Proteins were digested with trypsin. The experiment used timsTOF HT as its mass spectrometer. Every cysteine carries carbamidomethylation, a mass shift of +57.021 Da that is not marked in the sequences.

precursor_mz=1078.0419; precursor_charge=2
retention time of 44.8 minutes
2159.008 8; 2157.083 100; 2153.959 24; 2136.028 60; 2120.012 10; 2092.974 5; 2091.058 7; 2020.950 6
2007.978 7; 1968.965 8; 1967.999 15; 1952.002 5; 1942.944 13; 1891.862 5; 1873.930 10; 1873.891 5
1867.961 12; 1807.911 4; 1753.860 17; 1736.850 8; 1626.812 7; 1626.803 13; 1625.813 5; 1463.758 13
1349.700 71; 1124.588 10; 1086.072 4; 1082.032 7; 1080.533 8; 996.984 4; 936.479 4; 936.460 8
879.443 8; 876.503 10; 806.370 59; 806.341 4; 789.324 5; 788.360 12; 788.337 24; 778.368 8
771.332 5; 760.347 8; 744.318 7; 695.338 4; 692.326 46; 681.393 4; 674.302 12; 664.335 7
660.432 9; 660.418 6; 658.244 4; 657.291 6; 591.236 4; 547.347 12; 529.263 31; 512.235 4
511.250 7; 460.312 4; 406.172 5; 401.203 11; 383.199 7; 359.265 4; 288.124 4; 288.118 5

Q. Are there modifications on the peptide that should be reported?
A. Yes; oxidation on M11.

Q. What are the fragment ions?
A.
359.27	y3 +LVK
460.31	y4 +T
547.35	y5 +S
660.43	y6 +L
876.50	y8 +SE
1124.59	y10 +TM[+15.9949]
1349.70	y12 +PQ
1463.76	y13 +N
1626.80	y14 +Y
1867.96	y16 +LQ
288.12	b3 +DAT
401.20	b4 +L
529.26	b5 +Q
692.33	b6 +Y
806.37	b7 +N
1736.85	y15-H2O
511.25	b5-H2O
512.24	b5-NH3
788.36	b7-H2O
1891.86	b17-H2O
664.34	a6
406.17	int QYN

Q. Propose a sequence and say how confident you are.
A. DATLQYNPQTM[+15.9949]SELSTLVK - 99%

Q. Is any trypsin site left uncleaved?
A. There are none.

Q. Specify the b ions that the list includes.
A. b3, b4, b5, b6 and b7.

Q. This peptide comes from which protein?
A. M13 family peptidase (D1632_14295, A0A3M7L7M8), residues 248 to 266; number of other genes with the same peptide: 1.